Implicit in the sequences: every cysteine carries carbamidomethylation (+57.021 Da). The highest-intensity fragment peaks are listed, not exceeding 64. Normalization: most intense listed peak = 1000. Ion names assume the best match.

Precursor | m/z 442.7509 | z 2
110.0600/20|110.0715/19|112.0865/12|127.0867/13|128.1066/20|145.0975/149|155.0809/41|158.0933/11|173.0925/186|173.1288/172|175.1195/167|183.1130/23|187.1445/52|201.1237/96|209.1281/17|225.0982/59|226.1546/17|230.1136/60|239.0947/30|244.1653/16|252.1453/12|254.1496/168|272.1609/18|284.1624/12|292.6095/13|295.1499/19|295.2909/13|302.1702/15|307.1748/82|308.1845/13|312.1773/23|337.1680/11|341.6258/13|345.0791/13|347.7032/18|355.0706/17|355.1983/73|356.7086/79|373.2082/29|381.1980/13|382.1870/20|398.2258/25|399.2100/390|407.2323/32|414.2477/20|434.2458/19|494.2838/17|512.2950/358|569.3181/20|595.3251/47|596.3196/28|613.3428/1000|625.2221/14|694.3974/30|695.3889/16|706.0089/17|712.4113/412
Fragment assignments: 110.0715 -> immonium H; 112.0865 -> immonium R-NH3; 145.0975 -> a(2); 155.0809 -> b(2)-H2O; 158.0933 -> y(1)-NH3; 173.0925 -> b(2); 173.1288 -> int TV-CO; 175.1195 -> y(1); 183.1130 -> int TV-H2O; 201.1237 -> int TV; 225.0982 -> int SH; 244.1653 -> a(3); 254.1496 -> b(3)-H2O; 272.1609 -> b(3); 284.1624 -> int TVT-H2O; 295.1499 -> y(2)-NH3; 302.1702 -> int TVT; 307.1748 -> y(5) 2+; 312.1773 -> y(2); 347.7032 -> y(6)-H2O 2+; 355.1983 -> b(4)-H2O; 356.7086 -> y(6) 2+; 373.2082 -> b(4); 381.1980 -> y(3)-H2O; 382.1870 -> y(3)-NH3; 398.2258 -> y(7)-H2O 2+; 399.2100 -> y(3); 407.2323 -> y(7) 2+; 494.2838 -> y(4)-H2O; 512.2950 -> y(4); 596.3196 -> y(5)-NH3; 613.3428 -> y(5); 694.3974 -> y(6)-H2O; 695.3889 -> y(6)-NH3; 712.4113 -> y(6)
Interpretation: ATVTISHR (prob. 99%)
PTMs: none
Chemical formula: C37H65N13O12
Protein's organism: Homo sapiens
Measured neutral mass: 883.487 Da
Order not fixed by the main ion series: none

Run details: The sample comes from Homo sapiens. Precursors were fragmented using HCD.